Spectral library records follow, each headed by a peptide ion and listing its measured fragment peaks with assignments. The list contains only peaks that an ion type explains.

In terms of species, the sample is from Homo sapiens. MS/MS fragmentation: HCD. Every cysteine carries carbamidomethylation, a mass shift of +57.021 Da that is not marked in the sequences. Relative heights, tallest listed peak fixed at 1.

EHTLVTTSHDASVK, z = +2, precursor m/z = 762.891
110.072; 0.13 = H immonium
129.103; 0.16 = y1-H2O+
147.113; 0.18 = y1+
249.099; 0.43 = b2-H2O+
267.109; 1.00 = b2+
350.147; 0.48 = b3-H2O+
368.157; 0.36 = b3+
404.251; 0.19 = y4+
463.232; 0.29 = b4-H2O+
481.244; 0.16 = b4+
519.275; 0.08 = y5+
562.302; 0.13 = b5-H2O+
580.310; 0.22 = b5+
656.336; 0.08 = y6+
698.364; 0.12 = y13++
743.373; 0.14 = y7+
753.882; 0.58 = parent-H2O++
844.422; 0.18 = y8+
927.457; 0.08 = y9-H2O+
945.467; 0.76 = y9+
1044.537; 0.46 = y10+
1157.619; 0.33 = y11+
1240.659; 0.12 = y12-H2O+
1258.668; 0.49 = y12+
Probability correct: 99%

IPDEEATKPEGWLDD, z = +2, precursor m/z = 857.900
183.151; 0.31 = a2+
211.146; 0.34 = b2+
213.089; 0.70 = int. PD
229.121; 0.55 = int. LD
244.111; 0.25 = int. GW
249.073; 0.59 = y2+
342.133; 0.82 = int. PDE
362.159; 0.51 = y3+
455.216; 0.35 = b4+
470.207; 0.29 = int. PEGW
471.173; 0.70 = int. PDEE
542.215; 0.51 = int. PDEEA
583.294; 0.26 = int. PEGWL
584.259; 0.35 = b5+
643.263; 0.29 = int. PDEEAT
655.304; 0.27 = b6+
668.313; 0.32 = b12-H2O++
698.325; 0.27 = int. PEGWLD
791.378; 0.43 = b14++
792.859; 0.25 = y14-NH3++
801.360; 0.95 = y14++
831.357; 1.00 = y7+
884.450; 0.46 = b8+
959.464; 0.42 = y8+
1060.506; 0.41 = y9+
1131.547; 0.43 = y10+
1260.584; 0.25 = y11+
1504.655; 0.56 = y13+
Probability correct: 99%

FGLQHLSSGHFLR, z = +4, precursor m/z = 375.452
110.071; 0.27 = H immonium
120.081; 1.00 = F immonium
143.117; 0.22 = int. GL-CO
171.112; 0.02 = int. GL
175.118; 0.14 = y1+
177.102; 0.02 = a2+
223.154; 0.08 = int. HL-CO
251.149; 0.12 = int. HL
286.667; 0.12 = y4++
288.201; 0.08 = y2+
351.856; 0.06 = y9+++
402.208; 0.12 = y7++
435.271; 0.26 = y3+
451.245; 0.05 = y12+++
458.753; 0.06 = y8++
527.281; 0.07 = y9++
572.331; 0.03 = y4+
582.305; 0.07 = y10-H2O++
582.801; 0.07 = y10-NH3++
629.349; 0.05 = y5+
716.377; 0.09 = y6+
803.413; 0.21 = y7+
916.505; 0.10 = y8+
Probability correct: 99%